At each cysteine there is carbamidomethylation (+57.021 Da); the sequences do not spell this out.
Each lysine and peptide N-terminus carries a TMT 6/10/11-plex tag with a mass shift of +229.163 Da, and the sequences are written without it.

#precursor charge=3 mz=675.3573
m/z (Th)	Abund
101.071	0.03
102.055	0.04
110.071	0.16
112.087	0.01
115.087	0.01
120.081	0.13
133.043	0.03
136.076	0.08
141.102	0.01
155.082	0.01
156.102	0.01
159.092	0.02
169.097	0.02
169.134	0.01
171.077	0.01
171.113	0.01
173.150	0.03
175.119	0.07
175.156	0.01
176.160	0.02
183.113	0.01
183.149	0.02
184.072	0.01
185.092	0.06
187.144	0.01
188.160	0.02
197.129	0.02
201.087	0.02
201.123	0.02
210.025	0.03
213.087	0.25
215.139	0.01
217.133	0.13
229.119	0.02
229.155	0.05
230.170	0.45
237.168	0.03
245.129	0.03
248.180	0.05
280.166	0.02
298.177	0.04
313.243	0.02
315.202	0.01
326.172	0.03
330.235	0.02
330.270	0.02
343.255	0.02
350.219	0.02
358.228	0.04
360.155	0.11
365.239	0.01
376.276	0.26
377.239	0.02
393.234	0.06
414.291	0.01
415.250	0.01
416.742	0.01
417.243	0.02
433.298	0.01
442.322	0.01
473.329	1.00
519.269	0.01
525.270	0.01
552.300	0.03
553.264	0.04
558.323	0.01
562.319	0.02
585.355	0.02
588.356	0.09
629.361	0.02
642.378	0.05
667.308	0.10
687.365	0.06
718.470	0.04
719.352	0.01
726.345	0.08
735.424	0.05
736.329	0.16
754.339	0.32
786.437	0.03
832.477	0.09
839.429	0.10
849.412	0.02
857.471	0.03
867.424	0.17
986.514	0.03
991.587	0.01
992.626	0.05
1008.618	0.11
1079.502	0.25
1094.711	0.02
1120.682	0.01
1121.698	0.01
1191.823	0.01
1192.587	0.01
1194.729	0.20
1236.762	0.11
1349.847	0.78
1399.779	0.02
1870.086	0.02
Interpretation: YCNSLPDIPFDPK
Confidence in the match: firm, 99%
Mods: only the fixed ones
Calculated mass: 2023.0490 Da
Share of listed intensity explained: 61%
Bonds covered: 11 of 12
From protein: RNA polymerase II-associated factor 1 homolog (PAF1, Q8N7H5)
Location: 35-47
Species: Homo sapiens
Stretches of unproven order: P6-D7
Peak identities: [(376.276, "y(1)"), (473.329, "y(2)"), (237.168, "y(2)(2+)"), (588.356, "y(3)"), (735.424, "y(4)"), (832.477, "y(5)"), (416.742, "y(5)(2+)"), (393.234, "b(1)"), (553.264, "b(2)"), (667.308, "b(3)"), (754.339, "b(4)"), (867.424, "b(5)"), (1079.502, "b(7)"), (1192.587, "b(8)"), (736.329, "b(4)-H2O"), (849.412, "b(5)-H2O"), (365.239, "a(1)"), (525.270, "a(2)"), (726.345, "a(4)"), (839.429, "a(5)"), (183.113, "int. SL-H2O"), (185.092, "int. PD-CO"), (201.123, "int. SL"), (213.087, "int. PD"), (217.133, "int. PF-CO"), (229.119, "int. DI"), (245.129, "int. PF"), (280.166, "int. SLP-H2O"), (298.177, "int. SLP"), (326.172, "int. LPD"), (360.155, "int. PFD"), (120.081, "imm. F"), (133.043, "imm. C(cam)"), (136.076, "imm. Y"), (230.170, "intact tag")]

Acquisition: The sample analysed here came from Homo sapiens. Conditions of this sample: material: esophageal biopsy; multiplexed: Barrett's esophagus, paired adjacent normal and non-Barrett's control biopsies. Proteolysis: trypsin. Instrument: Q Exactive HF-X. Peaks come from MaxQuant's processed lists, in which most multiply charged fragments are given as 1+.